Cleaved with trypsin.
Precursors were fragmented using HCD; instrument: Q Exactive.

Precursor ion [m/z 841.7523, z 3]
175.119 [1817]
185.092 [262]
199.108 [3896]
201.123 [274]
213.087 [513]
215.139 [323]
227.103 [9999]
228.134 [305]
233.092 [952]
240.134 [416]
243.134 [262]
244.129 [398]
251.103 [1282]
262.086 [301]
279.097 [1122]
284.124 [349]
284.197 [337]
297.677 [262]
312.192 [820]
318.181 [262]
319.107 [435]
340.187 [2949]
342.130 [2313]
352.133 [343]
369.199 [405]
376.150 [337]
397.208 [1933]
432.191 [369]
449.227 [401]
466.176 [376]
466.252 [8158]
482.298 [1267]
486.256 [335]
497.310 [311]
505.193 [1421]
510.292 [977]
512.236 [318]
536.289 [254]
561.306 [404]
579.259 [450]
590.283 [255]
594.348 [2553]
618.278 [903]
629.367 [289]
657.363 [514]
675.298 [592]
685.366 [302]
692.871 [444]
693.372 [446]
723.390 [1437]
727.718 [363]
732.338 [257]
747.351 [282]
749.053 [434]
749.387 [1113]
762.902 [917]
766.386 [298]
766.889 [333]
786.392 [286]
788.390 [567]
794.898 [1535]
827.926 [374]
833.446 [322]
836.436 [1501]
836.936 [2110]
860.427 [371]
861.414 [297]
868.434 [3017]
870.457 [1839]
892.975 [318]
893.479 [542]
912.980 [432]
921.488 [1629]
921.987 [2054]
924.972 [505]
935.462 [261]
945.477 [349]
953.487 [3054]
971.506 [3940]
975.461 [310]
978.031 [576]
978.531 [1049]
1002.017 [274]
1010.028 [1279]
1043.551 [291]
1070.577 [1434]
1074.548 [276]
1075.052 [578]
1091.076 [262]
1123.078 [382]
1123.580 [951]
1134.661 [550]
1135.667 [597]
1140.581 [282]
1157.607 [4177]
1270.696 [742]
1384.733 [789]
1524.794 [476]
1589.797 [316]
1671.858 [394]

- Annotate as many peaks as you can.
  227.103: internal-PE | 466.252: y4 | 1157.607: y10 | 971.506: y8 | 199.108: internal-PE-CO | 953.487: y17 2+ | 868.434: y15 2+ | 340.187: internal-PEI | 594.348: y5 | 342.130: internal-DPE | 836.936: y15-CH4SO 2+ isotope | 921.987: y17-CH4SO 2+ isotope | 397.208: internal-PEIG | 870.457: y7 | 175.119: y1 | 921.488: y17-CH4SO 2+ | 794.898: y14 2+ | 836.436: y15-CH4SO 2+ | 723.390: y6 | 1070.577: y9 | 505.193: b4 | 251.103: a2 | 1010.028: y18 2+ | 279.097: b2 | 749.387: y20 3+ isotope | 978.531: y18-CH4SO 2+ isotope | 510.292: internal-PEIGI | 1123.580: y20 2+ isotope | 762.902: y14-CH4SO 2+ | 618.278: b5 | 1384.733: y12 | 1270.696: y11 | 675.298: b6 | 1075.052: y19 2+ isotope | 978.031: y18-CH4SO 2+ | 788.390: b7 | 893.479: y16-CH4SO 2+ isotope | 657.363: internal-PEIGIF | 213.087: internal-DP | 924.972: y16 2+ | 1524.794: y14-CH4SO | 693.372: y12 2+ isotope | 692.871: y12 2+ | 319.107: internal-GM[Oxidation]N | 749.053: y20 3+ | 369.199: y3 | 449.227: y4-NH3 | 1671.858: y15-CH4SO | 1123.078: y20 2+ | 466.176: internal-FGM[Oxidation]N | 432.191: internal-GM[Oxidation]NL | 352.133: internal-FGM[Oxidation] | 376.150: b3 | 284.197: internal-IGI | 486.256: y8 2+ | 766.889: y13 2+ isotope | 215.139: internal-EI-CO | 892.975: y16-CH4SO 2+ | 228.134: internal-NL | 262.086: internal-M[Oxidation]N | 766.386: y13 2+ | 786.392: y14-NH3 2+ | 1140.581: y10-NH3 | 1074.548: y19 2+ | 201.123: internal-LS | 318.181: internal-GIF | 1091.076: y20-CH4SO 2+ | 185.092: internal-DP-CO | 243.134: internal-EI | 297.677: y5 2+ | 590.283: a5

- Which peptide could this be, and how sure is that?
  YDPEIGIFGM[Oxidation]NLSVTFEKPGHR, almost certain, 99%